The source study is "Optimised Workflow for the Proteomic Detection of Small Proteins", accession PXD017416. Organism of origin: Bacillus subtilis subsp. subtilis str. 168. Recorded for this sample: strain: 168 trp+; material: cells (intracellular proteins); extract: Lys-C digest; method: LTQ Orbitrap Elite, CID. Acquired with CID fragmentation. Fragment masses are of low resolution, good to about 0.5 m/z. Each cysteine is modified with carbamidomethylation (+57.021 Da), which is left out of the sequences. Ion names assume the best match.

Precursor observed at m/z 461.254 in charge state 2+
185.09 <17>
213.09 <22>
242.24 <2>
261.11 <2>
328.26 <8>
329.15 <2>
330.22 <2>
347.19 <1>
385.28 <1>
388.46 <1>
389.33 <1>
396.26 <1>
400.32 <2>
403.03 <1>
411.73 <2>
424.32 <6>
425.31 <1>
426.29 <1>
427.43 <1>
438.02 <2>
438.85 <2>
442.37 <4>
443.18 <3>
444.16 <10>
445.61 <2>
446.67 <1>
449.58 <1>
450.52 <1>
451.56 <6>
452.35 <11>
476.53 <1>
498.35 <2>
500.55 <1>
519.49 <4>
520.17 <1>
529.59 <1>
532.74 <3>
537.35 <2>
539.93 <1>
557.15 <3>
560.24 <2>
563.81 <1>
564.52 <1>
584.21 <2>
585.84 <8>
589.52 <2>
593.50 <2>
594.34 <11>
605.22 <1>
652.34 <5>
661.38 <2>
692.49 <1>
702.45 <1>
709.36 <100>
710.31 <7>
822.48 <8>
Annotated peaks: y3 = 261.11; y4 = 424.32; y6 = 594.34; y7 = 709.36; y8 = 822.48; b2 = 213.09; b3 = 328.26; b5 = 498.35; b6 = 661.38; a2 = 185.09; precursor-H2O 2+ = 452.35; y4 isotope = 425.31; y7 isotope = 710.31
Peptide matches:
* VLDGLYGGK (very high, 99%)
Modified residues: none
Molecular formula: C42H68N10O13
Calculated mass: 920.4967 Da
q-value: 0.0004
From protein: 3-methyl-2-oxobutanoate hydroxymethyltransferase (panB, P52996)
Precursor neutral mass: 920.493 Da
Order taken from the database: G4-L5, G7-K9